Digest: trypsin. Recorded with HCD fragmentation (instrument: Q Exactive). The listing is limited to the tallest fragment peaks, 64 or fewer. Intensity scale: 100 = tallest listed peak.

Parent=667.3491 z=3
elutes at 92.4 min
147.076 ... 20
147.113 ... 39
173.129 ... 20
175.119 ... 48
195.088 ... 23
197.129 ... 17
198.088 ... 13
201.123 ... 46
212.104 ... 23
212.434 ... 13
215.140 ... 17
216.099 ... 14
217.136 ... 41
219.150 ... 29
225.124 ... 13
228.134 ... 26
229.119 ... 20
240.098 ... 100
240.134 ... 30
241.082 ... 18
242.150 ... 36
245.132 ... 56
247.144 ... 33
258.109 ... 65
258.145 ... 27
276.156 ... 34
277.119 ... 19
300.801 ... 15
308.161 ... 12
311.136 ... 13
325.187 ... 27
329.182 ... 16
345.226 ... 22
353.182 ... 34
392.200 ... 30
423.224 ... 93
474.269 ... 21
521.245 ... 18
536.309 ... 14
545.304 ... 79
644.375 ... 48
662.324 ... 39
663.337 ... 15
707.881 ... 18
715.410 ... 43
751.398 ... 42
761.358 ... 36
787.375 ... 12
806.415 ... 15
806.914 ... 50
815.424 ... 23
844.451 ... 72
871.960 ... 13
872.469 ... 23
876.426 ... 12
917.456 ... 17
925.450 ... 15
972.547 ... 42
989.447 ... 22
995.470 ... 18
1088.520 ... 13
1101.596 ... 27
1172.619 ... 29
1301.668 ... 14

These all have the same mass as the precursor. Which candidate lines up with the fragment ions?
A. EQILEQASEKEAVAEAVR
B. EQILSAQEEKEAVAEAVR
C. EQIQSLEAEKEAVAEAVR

C fits best.

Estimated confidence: 99%
Fragment annotation: 173.129 (int SL-CO), 175.119 (y1), 198.088 (int QS-H2O), 201.123 (int SL), 216.099 (int QS), 240.098 (b2-H2O), 240.134 (int EK-H2O), 241.082 (b2-NH3), 242.150 (int QI), 258.109 (b2), 258.145 (int EK), 329.182 (int IQS), 345.226 (y3), 353.182 (b3-H2O), 474.269 (y4), 545.304 (y5), 644.375 (y6), 707.881 (y13^2+), 715.410 (y7), 751.398 (y14^2+), 806.415 (y15-H2O^2+), 806.914 (y15-NH3^2+), 815.424 (y15^2+), 844.451 (y8), 871.960 (y16^2+), 872.469 (y16^2+ iso1), 972.547 (y9), 1101.596 (y10), 1172.619 (y11), 1301.668 (y12)